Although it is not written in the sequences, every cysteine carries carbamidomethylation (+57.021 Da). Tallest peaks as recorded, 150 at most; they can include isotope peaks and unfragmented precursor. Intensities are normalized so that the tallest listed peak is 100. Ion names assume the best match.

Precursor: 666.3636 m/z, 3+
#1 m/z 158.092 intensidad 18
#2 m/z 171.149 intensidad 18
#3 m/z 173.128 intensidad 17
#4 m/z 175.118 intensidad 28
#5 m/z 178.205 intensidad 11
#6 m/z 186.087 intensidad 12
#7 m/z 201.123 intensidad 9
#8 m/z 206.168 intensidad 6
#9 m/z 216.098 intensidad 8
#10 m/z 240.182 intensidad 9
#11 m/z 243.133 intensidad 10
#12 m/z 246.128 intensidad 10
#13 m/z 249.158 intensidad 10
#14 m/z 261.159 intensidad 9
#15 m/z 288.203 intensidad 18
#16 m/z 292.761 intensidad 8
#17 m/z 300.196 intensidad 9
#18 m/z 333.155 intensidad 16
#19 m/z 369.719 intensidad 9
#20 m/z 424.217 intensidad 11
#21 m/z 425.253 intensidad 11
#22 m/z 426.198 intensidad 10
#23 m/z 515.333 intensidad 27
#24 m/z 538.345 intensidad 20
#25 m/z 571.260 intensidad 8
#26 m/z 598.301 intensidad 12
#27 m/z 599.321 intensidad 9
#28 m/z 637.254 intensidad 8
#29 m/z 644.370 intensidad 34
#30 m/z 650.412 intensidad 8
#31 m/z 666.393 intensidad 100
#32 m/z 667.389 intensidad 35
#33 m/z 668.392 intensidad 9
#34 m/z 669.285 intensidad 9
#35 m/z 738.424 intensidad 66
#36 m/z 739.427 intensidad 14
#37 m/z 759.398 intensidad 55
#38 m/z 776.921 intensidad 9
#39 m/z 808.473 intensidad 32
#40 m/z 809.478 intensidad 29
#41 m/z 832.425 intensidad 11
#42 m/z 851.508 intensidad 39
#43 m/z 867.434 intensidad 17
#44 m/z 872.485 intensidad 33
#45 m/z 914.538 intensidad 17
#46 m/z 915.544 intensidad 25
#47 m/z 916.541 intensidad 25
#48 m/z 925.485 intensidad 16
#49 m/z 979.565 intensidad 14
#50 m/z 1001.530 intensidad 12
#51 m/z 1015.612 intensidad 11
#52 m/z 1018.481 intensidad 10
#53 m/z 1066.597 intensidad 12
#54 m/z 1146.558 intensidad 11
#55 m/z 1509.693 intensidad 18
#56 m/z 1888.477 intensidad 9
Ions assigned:
  175.118 y1
  288.203 y2
  538.345 y4
  738.424 y6
  369.719 y6²⁺
  851.508 y7
  979.565 y8
  1066.597 y9
  186.087 b2
  333.155 b3
  832.425 b7
  261.159 y4-NH3²⁺
  158.092 a2
  739.427 y6 13C
Likeliest peptide: NAFLKEEVSQLAELHLR
Confidence: 0.99
Formula: C89H145N25O27
Calculated mass: 1996.0742 Da
Intensity explained: 28%
Backbone bonds with an ion: 10 of 16
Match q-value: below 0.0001
Protein match: U3 small nucleolar RNA-associated protein 10 (UTP10, P42945)
Protein's organism: Saccharomyces cerevisiae
Observed mass: 1996.069 Da
Order not shown by the fragments: N1-A2, L4-E7, A12-E13, L14-H15

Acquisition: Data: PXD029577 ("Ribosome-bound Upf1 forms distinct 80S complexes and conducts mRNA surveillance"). Sample origin: Saccharomyces cerevisiae. Digestion was done with trypsin.